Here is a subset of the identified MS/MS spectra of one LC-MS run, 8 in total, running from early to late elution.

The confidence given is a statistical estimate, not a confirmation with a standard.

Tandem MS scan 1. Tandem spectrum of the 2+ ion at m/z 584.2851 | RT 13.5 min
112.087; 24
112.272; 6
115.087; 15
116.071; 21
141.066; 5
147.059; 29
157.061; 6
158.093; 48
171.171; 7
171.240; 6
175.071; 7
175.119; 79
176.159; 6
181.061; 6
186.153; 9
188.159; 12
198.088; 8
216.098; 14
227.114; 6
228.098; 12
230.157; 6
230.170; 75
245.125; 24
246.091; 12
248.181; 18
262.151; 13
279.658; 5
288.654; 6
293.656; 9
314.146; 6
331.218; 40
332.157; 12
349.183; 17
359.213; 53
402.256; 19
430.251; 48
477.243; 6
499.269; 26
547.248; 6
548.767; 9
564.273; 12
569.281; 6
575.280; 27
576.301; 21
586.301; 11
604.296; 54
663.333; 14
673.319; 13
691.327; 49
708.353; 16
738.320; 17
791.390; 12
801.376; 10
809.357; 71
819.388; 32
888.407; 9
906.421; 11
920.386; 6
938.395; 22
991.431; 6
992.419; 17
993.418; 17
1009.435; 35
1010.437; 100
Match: [+229.1629]-EAC[+71.0371]SQSSR
Estimated confidence: 0.90
Peak labels:
112.087; 24 imm R-NH3
112.272; 6 unknown
115.087; 15 unknown
116.071; 21 unknown
141.066; 5 unknown
147.059; 29 unknown
157.061; 6 internal SS-H2O
158.093; 48 y1-NH3
171.171; 7 unknown
171.240; 6 unknown
175.071; 7 internal SS
175.119; 79 y1
176.159; 6 unknown
181.061; 6 unknown
186.153; 9 unknown
188.159; 12 unknown
198.088; 8 internal SQ-H2O
216.098; 14 internal SQ
227.114; 6 unknown
228.098; 12 unknown
230.157; 6 unknown
230.170; 75 cleaved tag
245.125; 24 y2-NH3
246.091; 12 internal AC[+71.0371]
248.181; 18 unknown
262.151; 13 y2
279.658; 5 unknown
288.654; 6 unknown
293.656; 9 unknown
314.146; 6 unknown
331.218; 40 a1
332.157; 12 y3-NH3
349.183; 17 y3
359.213; 53 b1
402.256; 19 a2
430.251; 48 b2
477.243; 6 y4
499.269; 26 unknown
547.248; 6 y5-NH3
548.767; 9 unknown
564.273; 12 y5
569.281; 6 unknown
575.280; 27 precursor-H2O 2+
576.301; 21 a3
586.301; 11 unknown
604.296; 54 b3
663.333; 14 a4
673.319; 13 b4-H2O
691.327; 49 b4
708.353; 16 unknown
738.320; 17 y6
791.390; 12 a5
801.376; 10 b5-H2O
809.357; 71 y7
819.388; 32 b5
888.407; 9 b6-H2O
906.421; 11 b6
920.386; 6 unknown
938.395; 22 unknown
991.431; 6 unknown
992.419; 17 unknown
993.418; 17 unknown
1009.435; 35 unknown
1010.437; 100 unknown

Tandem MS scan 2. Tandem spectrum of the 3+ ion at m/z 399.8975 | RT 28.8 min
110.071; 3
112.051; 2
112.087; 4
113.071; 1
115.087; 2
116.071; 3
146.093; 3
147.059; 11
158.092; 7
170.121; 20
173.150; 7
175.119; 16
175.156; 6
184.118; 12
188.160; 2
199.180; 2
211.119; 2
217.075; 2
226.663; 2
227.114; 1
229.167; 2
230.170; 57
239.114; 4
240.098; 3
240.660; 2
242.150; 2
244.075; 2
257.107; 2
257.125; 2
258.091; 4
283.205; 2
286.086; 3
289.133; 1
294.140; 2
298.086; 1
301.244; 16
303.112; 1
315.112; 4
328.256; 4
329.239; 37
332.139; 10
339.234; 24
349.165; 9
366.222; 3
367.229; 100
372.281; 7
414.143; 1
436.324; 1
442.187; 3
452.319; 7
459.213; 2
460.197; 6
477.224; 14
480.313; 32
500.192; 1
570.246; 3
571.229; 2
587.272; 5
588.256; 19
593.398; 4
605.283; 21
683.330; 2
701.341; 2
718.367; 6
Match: [+229.1629]-HLLQQC[+71.0371]R
Estimated confidence: 0.90
Peak labels:
110.071; 3 imm H
112.051; 2 unknown
112.087; 4 imm R-NH3
113.071; 1 unknown
115.087; 2 unknown
116.071; 3 unknown
146.093; 3 unknown
147.059; 11 unknown
158.092; 7 y1-NH3
170.121; 20 unknown
173.150; 7 unknown
175.119; 16 y1
175.156; 6 unknown
184.118; 12 b1 2+
188.160; 2 unknown
199.180; 2 unknown
211.119; 2 unknown
217.075; 2 unknown
226.663; 2 unknown
227.114; 1 unknown
229.167; 2 unknown
230.170; 57 cleaved tag
239.114; 4 y3 2+
240.098; 3 unknown
240.660; 2 b2 2+
242.150; 2 internal LQ
244.075; 2 unknown
257.107; 2 unknown
257.125; 2 internal QQ
258.091; 4 unknown
283.205; 2 unknown
286.086; 3 unknown
289.133; 1 unknown
294.140; 2 unknown
298.086; 1 unknown
301.244; 16 unknown
303.112; 1 internal QC[+71.0371]
315.112; 4 unknown
328.256; 4 unknown
329.239; 37 unknown
332.139; 10 y2-NH3
339.234; 24 a1
349.165; 9 y2
366.222; 3 unknown
367.229; 100 b1
372.281; 7 unknown
414.143; 1 unknown
436.324; 1 unknown
442.187; 3 unknown
452.319; 7 a2
459.213; 2 y3-H2O
460.197; 6 y3-NH3
477.224; 14 y3
480.313; 32 b2
500.192; 1 unknown
570.246; 3 unknown
571.229; 2 unknown
587.272; 5 y4-H2O
588.256; 19 y4-NH3
593.398; 4 b3
605.283; 21 y4
683.330; 2 unknown
701.341; 2 y5-NH3
718.367; 6 y5

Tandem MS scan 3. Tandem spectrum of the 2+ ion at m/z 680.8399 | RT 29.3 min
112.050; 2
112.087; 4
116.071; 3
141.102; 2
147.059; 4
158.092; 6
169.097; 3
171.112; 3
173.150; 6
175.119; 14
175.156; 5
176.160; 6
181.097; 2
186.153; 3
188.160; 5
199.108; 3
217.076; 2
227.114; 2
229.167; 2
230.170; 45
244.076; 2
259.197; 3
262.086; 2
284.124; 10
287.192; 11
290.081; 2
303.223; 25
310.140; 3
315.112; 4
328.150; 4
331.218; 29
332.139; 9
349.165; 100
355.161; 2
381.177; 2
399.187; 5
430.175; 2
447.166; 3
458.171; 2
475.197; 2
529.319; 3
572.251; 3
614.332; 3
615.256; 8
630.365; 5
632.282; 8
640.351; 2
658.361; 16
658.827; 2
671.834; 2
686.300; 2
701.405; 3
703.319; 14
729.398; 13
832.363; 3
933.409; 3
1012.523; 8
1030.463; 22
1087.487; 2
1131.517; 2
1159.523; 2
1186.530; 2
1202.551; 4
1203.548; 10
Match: [+229.1629]-TPTEAPADC[+71.0371]R
Estimated confidence: 0.90
Peak labels:
112.050; 2 unknown
112.087; 4 imm R-NH3
116.071; 3 unknown
141.102; 2 internal AP-CO
147.059; 4 unknown
158.092; 6 y1-NH3
169.097; 3 internal AP
171.112; 3 internal PT-CO
173.150; 6 unknown
175.119; 14 y1
175.156; 5 unknown
176.160; 6 unknown
181.097; 2 internal PT-H2O
186.153; 3 unknown
188.160; 5 unknown
199.108; 3 internal PT
217.076; 2 unknown
227.114; 2 unknown
229.167; 2 unknown
230.170; 45 cleaved tag
244.076; 2 unknown
259.197; 3 unknown
262.086; 2 internal DC[+71.0371]-CO
284.124; 10 internal PAD
287.192; 11 unknown
290.081; 2 internal DC[+71.0371]
303.223; 25 a1
310.140; 3 internal PTE-H2O
315.112; 4 unknown
328.150; 4 internal PTE
331.218; 29 b1
332.139; 9 y2-NH3
349.165; 100 y2
355.161; 2 internal APAD
381.177; 2 unknown
399.187; 5 internal PTEA
430.175; 2 unknown
447.166; 3 y3-NH3
458.171; 2 internal PADC[+71.0371]
475.197; 2 unknown
529.319; 3 b3
572.251; 3 unknown
614.332; 3 unknown
615.256; 8 y5-NH3
630.365; 5 a4
632.282; 8 y5
640.351; 2 b4-H2O
658.361; 16 b4
658.827; 2 unknown
671.834; 2 precursor-H2O 2+
686.300; 2 y6-NH3
701.405; 3 a5
703.319; 14 y6
729.398; 13 b5
832.363; 3 y7
933.409; 3 y8
1012.523; 8 b8
1030.463; 22 y9
1087.487; 2 unknown
1131.517; 2 unknown
1159.523; 2 unknown
1186.530; 2 unknown
1202.551; 4 unknown
1203.548; 10 unknown

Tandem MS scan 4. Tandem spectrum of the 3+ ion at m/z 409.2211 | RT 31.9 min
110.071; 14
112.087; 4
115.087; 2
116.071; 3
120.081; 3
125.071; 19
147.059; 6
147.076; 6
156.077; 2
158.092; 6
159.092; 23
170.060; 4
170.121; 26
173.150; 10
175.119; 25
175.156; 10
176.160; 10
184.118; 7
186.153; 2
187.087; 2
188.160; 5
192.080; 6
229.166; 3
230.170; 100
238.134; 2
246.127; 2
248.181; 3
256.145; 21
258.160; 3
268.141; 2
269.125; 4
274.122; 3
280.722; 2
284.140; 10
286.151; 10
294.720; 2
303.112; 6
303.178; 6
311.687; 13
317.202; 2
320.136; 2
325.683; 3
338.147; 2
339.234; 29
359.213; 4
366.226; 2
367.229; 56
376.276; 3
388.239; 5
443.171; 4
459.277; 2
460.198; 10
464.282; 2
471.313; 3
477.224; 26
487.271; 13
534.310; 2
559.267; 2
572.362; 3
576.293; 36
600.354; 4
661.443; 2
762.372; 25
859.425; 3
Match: [+229.1629]-HPWVC[+71.0371]QR
Estimated confidence: 0.90
Peak labels:
110.071; 14 imm H
112.087; 4 imm R-NH3
115.087; 2 unknown
116.071; 3 unknown
120.081; 3 unknown
125.071; 19 unknown
147.059; 6 unknown
147.076; 6 unknown
156.077; 2 unknown
158.092; 6 y1-NH3
159.092; 23 imm W
170.060; 4 unknown
170.121; 26 unknown
173.150; 10 unknown
175.119; 25 y1
175.156; 10 unknown
176.160; 10 unknown
184.118; 7 b1 2+
186.153; 2 unknown
187.087; 2 unknown
188.160; 5 unknown
192.080; 6 unknown
229.166; 3 unknown
230.170; 100 cleaved tag
238.134; 2 unknown
246.127; 2 internal VC[+71.0371]-CO
248.181; 3 unknown
256.145; 21 internal PW-CO
258.160; 3 unknown
268.141; 2 unknown
269.125; 4 unknown
274.122; 3 internal VC[+71.0371]
280.722; 2 unknown
284.140; 10 internal PW
286.151; 10 y2-NH3
294.720; 2 unknown
303.112; 6 internal C[+71.0371]Q
303.178; 6 y2
311.687; 13 unknown
317.202; 2 unknown
320.136; 2 unknown
325.683; 3 b3 2+
338.147; 2 unknown
339.234; 29 a1
359.213; 4 unknown
366.226; 2 unknown
367.229; 56 b1
376.276; 3 unknown
388.239; 5 unknown
443.171; 4 unknown
459.277; 2 unknown
460.198; 10 y3-NH3
464.282; 2 b2
471.313; 3 unknown
477.224; 26 y3
487.271; 13 unknown
534.310; 2 unknown
559.267; 2 y4-NH3
572.362; 3 unknown
576.293; 36 y4
600.354; 4 unknown
661.443; 2 unknown
762.372; 25 y5
859.425; 3 y6

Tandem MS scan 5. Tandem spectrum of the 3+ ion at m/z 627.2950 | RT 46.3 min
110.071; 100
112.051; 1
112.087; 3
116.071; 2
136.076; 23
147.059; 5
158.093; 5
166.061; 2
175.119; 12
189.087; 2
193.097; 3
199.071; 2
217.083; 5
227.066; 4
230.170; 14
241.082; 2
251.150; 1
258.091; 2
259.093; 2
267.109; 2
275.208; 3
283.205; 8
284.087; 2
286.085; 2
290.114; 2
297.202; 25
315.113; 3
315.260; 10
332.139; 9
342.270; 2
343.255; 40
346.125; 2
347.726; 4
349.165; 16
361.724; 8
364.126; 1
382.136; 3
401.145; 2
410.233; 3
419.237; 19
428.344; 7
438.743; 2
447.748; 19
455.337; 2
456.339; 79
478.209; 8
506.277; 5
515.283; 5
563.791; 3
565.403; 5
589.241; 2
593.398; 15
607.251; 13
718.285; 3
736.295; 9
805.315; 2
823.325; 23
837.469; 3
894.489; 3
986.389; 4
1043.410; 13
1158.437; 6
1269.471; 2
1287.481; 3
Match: [+229.1629]-IIHEDGYSEEEC[+71.0371]R
Estimated confidence: 0.90
Peak labels:
110.071; 100 imm H
112.051; 1 unknown
112.087; 3 imm R-NH3
116.071; 2 unknown
136.076; 23 imm Y
147.059; 5 unknown
158.093; 5 y1-NH3
166.061; 2 unknown
175.119; 12 y1
189.087; 2 internal SE-CO
193.097; 3 unknown
199.071; 2 internal SE-H2O
217.083; 5 internal SE
227.066; 4 unknown
230.170; 14 cleaved tag
241.082; 2 internal EE-H2O
251.150; 1 internal IH
258.091; 2 unknown
259.093; 2 internal EE
267.109; 2 internal HE
275.208; 3 unknown
283.205; 8 unknown
284.087; 2 unknown
286.085; 2 unknown
290.114; 2 unknown
297.202; 25 b3 2+
315.113; 3 unknown
315.260; 10 a1
332.139; 9 y2-NH3
342.270; 2 unknown
343.255; 40 b1
346.125; 2 internal SEE
347.726; 4 unknown
349.165; 16 y2
361.724; 8 b4 2+
364.126; 1 internal HED-H2O
382.136; 3 internal HED
401.145; 2 unknown
410.233; 3 b5-H2O 2+
419.237; 19 b5 2+
428.344; 7 a2
438.743; 2 b6-H2O 2+
447.748; 19 b6 2+
455.337; 2 unknown
456.339; 79 b2
478.209; 8 y3
506.277; 5 unknown
515.283; 5 unknown
563.791; 3 b8-H2O 2+
565.403; 5 a3
589.241; 2 y4-H2O
593.398; 15 b3
607.251; 13 y4
718.285; 3 y5-H2O
736.295; 9 y5
805.315; 2 y6-H2O
823.325; 23 y6
837.469; 3 b5
894.489; 3 b6
986.389; 4 y7
1043.410; 13 y8
1158.437; 6 y9
1269.471; 2 y10-H2O
1287.481; 3 y10

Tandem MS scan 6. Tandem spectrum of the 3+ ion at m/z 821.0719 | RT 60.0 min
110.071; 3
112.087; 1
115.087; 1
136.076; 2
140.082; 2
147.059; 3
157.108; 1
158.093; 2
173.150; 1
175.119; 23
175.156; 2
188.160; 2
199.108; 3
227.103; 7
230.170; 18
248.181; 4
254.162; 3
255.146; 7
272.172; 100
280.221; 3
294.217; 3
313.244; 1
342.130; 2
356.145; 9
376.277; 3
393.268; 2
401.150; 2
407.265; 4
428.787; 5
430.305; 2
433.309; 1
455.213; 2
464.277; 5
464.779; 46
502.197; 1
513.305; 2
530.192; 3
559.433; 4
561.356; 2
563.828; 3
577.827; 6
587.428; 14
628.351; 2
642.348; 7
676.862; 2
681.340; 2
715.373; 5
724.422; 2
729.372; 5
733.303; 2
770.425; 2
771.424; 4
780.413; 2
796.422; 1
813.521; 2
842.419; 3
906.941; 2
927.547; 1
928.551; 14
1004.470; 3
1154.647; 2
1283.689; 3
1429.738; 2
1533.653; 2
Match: [+229.1629]-K[+229.1629]PEDPEEC[+71.0371]PEEVYDPR
Estimated confidence: 0.90
Peak labels:
110.071; 3 unknown
112.087; 1 imm R-NH3
115.087; 1 unknown
136.076; 2 imm Y
140.082; 2 unknown
147.059; 3 unknown
157.108; 1 y1-H2O
158.093; 2 y1-NH3
173.150; 1 unknown
175.119; 23 y1
175.156; 2 unknown
188.160; 2 unknown
199.108; 3 internal PE-CO
227.103; 7 internal PE
230.170; 18 cleaved tag
248.181; 4 unknown
254.162; 3 y2-H2O
255.146; 7 y2-NH3
272.172; 100 y2
280.221; 3 unknown
294.217; 3 b1 2+
313.244; 1 unknown
342.130; 2 internal PED
356.145; 9 internal PEE
376.277; 3 unknown
393.268; 2 unknown
401.150; 2 internal EC[+71.0371]P
407.265; 4 b3 2+
428.787; 5 unknown
430.305; 2 unknown
433.309; 1 unknown
455.213; 2 internal PEEV
464.277; 5 unknown
464.779; 46 b4 2+
502.197; 1 unknown
513.305; 2 b5 2+
530.192; 3 internal PEEC[+71.0371]
559.433; 4 a1
561.356; 2 unknown
563.828; 3 unknown
577.827; 6 b6 2+
587.428; 14 b1
628.351; 2 unknown
642.348; 7 b7 2+
676.862; 2 unknown
681.340; 2 unknown
715.373; 5 unknown
724.422; 2 unknown
729.372; 5 b8 2+
733.303; 2 internal PEEVYD
770.425; 2 unknown
771.424; 4 unknown
780.413; 2 unknown
796.422; 1 unknown
813.521; 2 b3
842.419; 3 b10 2+
906.941; 2 b11 2+
927.547; 1 unknown
928.551; 14 b4
1004.470; 3 y8
1154.647; 2 b6
1283.689; 3 b7
1429.738; 2 unknown
1533.653; 2 y12

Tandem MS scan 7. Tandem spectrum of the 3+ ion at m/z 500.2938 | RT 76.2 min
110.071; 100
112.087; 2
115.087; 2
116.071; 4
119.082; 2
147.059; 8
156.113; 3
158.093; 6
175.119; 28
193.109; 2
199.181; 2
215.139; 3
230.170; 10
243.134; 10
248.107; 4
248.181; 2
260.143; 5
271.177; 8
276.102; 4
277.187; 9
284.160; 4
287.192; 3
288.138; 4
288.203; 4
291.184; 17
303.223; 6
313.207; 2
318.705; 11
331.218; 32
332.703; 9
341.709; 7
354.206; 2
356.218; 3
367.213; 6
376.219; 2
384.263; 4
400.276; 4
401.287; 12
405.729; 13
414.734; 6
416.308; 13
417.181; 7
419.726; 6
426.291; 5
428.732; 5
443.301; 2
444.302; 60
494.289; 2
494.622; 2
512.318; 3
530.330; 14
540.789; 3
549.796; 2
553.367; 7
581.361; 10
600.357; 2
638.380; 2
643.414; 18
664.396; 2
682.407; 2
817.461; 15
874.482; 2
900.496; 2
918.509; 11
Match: [+229.1629]-TLHTC[+71.0371]LELLR
Estimated confidence: 0.90
Peak labels:
110.071; 100 imm H
112.087; 2 imm R-NH3
115.087; 2 unknown
116.071; 4 unknown
119.082; 2 unknown
147.059; 8 unknown
156.113; 3 unknown
158.093; 6 y1-NH3
175.119; 28 y1
193.109; 2 unknown
199.181; 2 unknown
215.139; 3 internal LE-CO
230.170; 10 cleaved tag
243.134; 10 internal LE
248.107; 4 internal TC[+71.0371]-CO
248.181; 2 unknown
260.143; 5 internal C[+71.0371]L-CO
271.177; 8 y2-NH3
276.102; 4 internal TC[+71.0371]
277.187; 9 unknown
284.160; 4 unknown
287.192; 3 unknown
288.138; 4 internal C[+71.0371]L
288.203; 4 y2
291.184; 17 b3 2+
303.223; 6 a1
313.207; 2 y5-H2O 2+
318.705; 11 unknown
331.218; 32 b1
332.703; 9 b4-H2O 2+
341.709; 7 b4 2+
354.206; 2 unknown
356.218; 3 internal LEL
367.213; 6 unknown
376.219; 2 unknown
384.263; 4 y3-NH3
400.276; 4 unknown
401.287; 12 y3
405.729; 13 unknown
414.734; 6 unknown
416.308; 13 a2
417.181; 7 internal C[+71.0371]LE
419.726; 6 b5-H2O 2+
426.291; 5 b2-H2O
428.732; 5 b5 2+
443.301; 2 unknown
444.302; 60 b2
494.289; 2 precursor-H2O 3+
494.622; 2 precursor-NH3 3+
512.318; 3 y4-H2O
530.330; 14 y4
540.789; 3 b7-H2O 2+
549.796; 2 b7 2+
553.367; 7 a3
581.361; 10 b3
600.357; 2 unknown
638.380; 2 unknown
643.414; 18 y5
664.396; 2 b4-H2O
682.407; 2 b4
817.461; 15 y6
874.482; 2 unknown
900.496; 2 y7-H2O
918.509; 11 y7

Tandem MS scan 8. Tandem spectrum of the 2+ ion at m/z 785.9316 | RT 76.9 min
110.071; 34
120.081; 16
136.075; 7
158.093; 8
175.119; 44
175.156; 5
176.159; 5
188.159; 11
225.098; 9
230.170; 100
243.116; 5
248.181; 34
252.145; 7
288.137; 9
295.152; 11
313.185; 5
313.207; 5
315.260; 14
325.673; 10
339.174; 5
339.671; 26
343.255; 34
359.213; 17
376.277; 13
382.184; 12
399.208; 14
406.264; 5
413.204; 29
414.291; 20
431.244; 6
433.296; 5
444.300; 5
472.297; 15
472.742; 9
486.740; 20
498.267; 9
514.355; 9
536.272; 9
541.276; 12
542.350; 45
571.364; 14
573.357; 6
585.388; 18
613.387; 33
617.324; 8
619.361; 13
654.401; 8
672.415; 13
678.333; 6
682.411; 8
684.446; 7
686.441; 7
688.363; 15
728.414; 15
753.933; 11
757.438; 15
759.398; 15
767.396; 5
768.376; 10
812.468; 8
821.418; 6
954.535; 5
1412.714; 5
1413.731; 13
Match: [TMT6plex]-GGSWAAPSLPSGVR
Estimated confidence: 0.90
Matched intensity: 24% | Cleavages seen: 5 of 13 | Order taken from the database: G1-S3, P7-V13
Peak labels:
110.071; 34 unknown
120.081; 16 unknown
136.075; 7 unknown
158.093; 8 y1-NH3
175.119; 44 y1
175.156; 5 unknown
176.159; 5 unknown
188.159; 11 unknown
225.098; 9 unknown
230.170; 100 cleaved tag
243.116; 5 unknown
248.181; 34 unknown
252.145; 7 unknown
288.137; 9 unknown
295.152; 11 unknown
313.185; 5 unknown
313.207; 5 unknown
315.260; 14 unknown
325.673; 10 unknown
339.174; 5 unknown
339.671; 26 unknown
343.255; 34 unknown
359.213; 17 unknown
376.277; 13 unknown
382.184; 12 unknown
399.208; 14 unknown
406.264; 5 unknown
413.204; 29 unknown
414.291; 20 unknown
431.244; 6 b3
433.296; 5 unknown
444.300; 5 unknown
472.297; 15 unknown
472.742; 9 unknown
486.740; 20 unknown
498.267; 9 y5-NH3
514.355; 9 unknown
536.272; 9 unknown
541.276; 12 unknown
542.350; 45 unknown
571.364; 14 unknown
573.357; 6 unknown
585.388; 18 unknown
613.387; 33 unknown
617.324; 8 b4
619.361; 13 unknown
654.401; 8 unknown
672.415; 13 unknown
678.333; 6 unknown
682.411; 8 unknown
684.446; 7 unknown
686.441; 7 unknown
688.363; 15 b5
728.414; 15 unknown
753.933; 11 unknown
757.438; 15 unknown
759.398; 15 b6
767.396; 5 unknown
768.376; 10 unknown
812.468; 8 y8
821.418; 6 unknown
954.535; 5 y10
1412.714; 5 unknown
1413.731; 13 unknown

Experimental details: The analysed material came from Homo sapiens. Sample details: strain: HUDEP2; material: cells; mixed conditions: wild type and HBB knockout. Proteins were cut into peptides with trypsin. The fragmentation method was HCD, and the measurements were made on LTQ Orbitrap.